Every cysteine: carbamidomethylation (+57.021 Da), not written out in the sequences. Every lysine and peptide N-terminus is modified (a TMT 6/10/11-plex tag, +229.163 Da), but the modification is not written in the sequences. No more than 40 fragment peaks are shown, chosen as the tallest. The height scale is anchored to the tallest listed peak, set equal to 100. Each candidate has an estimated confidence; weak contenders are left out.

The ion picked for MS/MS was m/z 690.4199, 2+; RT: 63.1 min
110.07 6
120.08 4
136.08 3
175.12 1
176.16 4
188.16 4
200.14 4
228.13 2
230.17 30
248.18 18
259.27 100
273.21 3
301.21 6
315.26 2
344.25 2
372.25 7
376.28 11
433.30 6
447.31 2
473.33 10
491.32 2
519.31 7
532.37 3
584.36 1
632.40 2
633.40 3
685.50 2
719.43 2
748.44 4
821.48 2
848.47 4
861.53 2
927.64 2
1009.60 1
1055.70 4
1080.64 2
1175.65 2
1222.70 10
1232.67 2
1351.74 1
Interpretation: AAFLSEVGK 0.99
PTMs: only the fixed ones; Calculated mass: 1378.8226 Da; Mass error: +1.9 ppm; Bond coverage: 8 of 8; Protein match: Vegetative catalase (katA, P26901); Species: Bacillus subtilis; Precursor neutral mass: 1378.825 Da; Residues whose order the peaks leave open: none
Annotated peaks: imm. F (120.08) | cleaved tag (230.17) | a1 (273.21) | b1 (301.21) | a2 (344.25) | b2 (372.25) | y1 (376.28) | y2 (433.30) | a3 (491.32) | b3 (519.31) | y3 (532.37) | b4 (632.40) | b5 (719.43) | y5 (748.44) | b6 (848.47) | y6 (861.53)

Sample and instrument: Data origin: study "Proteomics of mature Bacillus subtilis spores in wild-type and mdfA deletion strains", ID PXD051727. Origin (species): Bacillus subtilis PY79. Sample details: strain: PY79; material: mature spores; extract: high pH reversed-phase peptide fraction; fraction: 5. Protease used: trypsin. The spectra were recorded on Orbitrap Fusion.